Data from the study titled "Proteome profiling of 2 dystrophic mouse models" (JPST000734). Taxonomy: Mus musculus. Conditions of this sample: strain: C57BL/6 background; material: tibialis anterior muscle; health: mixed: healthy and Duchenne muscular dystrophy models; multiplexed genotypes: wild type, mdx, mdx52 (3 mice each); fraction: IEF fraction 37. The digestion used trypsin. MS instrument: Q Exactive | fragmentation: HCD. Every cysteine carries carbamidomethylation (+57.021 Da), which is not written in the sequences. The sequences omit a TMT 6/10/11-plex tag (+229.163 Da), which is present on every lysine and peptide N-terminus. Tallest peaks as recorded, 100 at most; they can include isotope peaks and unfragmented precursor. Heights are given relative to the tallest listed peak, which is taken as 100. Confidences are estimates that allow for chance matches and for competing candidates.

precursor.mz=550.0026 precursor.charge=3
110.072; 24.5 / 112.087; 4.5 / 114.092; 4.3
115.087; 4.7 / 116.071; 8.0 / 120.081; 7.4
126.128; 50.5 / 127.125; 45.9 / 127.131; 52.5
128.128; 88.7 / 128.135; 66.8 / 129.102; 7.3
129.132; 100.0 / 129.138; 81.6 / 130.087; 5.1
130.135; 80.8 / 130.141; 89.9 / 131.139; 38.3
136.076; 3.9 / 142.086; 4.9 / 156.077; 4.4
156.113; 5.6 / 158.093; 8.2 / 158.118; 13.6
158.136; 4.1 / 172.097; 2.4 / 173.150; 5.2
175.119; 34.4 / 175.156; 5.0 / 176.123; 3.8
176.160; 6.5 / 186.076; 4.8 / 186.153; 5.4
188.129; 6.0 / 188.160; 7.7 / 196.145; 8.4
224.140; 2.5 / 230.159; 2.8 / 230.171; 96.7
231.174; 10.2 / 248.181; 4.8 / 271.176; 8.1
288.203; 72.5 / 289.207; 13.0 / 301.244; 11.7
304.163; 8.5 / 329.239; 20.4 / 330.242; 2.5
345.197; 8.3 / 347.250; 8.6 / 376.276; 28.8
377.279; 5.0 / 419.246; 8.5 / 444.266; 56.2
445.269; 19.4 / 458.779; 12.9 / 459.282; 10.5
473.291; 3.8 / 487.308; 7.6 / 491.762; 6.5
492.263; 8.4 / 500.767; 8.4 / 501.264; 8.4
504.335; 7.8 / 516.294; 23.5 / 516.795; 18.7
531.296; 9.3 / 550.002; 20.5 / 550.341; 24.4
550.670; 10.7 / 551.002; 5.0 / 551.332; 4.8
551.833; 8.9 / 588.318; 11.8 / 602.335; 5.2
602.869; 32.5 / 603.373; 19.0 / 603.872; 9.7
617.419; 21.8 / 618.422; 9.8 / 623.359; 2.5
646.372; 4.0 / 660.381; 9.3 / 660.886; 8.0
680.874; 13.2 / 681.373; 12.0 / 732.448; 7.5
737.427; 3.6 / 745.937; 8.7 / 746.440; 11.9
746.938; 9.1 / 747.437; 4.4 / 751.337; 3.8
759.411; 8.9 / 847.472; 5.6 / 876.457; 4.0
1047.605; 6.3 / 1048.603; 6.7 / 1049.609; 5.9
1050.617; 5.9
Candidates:
1) VN[+0.9840]KDDIQK 99%
Modified residues: deamidation on N2; Formula: C64[13C]12H129N14[15N]3O22; Calculated monoisotopic mass: 1646.9812 Da; Precursor mass error: +2.9 ppm; Bonds covered: 7 of 7
Labelled peaks: tag reporter at 126.128, tag reporter at 127.125, tag reporter at 127.131, tag reporter at 128.128, tag reporter at 128.135, tag reporter at 129.132, tag reporter at 129.138, tag reporter at 130.135, tag reporter at 130.141, tag reporter at 131.139, whole tag at 230.171, whole tag iso1 at 231.174, a_1 at 301.244, b_1 at 329.239, b_1 iso1 at 330.242, y_1 at 376.276, y_1 iso1 at 377.279, b_2 at 444.266, b_2 iso1 at 445.269, b_4 2+ at 458.779, b_4 2+ iso1 at 459.282, y_2-NH3 at 487.308, y_2 at 504.335, b_5 2+ at 516.294, b_5 2+ iso1 at 516.795, precursor 3+ at 550.002, precursor 3+ iso1 at 550.341, int N[+0.9840]KD at 588.318, y_6 2+ at 602.869, y_6 2+ iso1 at 603.373, y_6 2+ iso2 at 603.872, y_3 at 617.419, y_3 iso1 at 618.422, y_7 2+ at 660.381, y_7 2+ iso1 at 660.886, y_4 at 732.448, y_5 at 847.472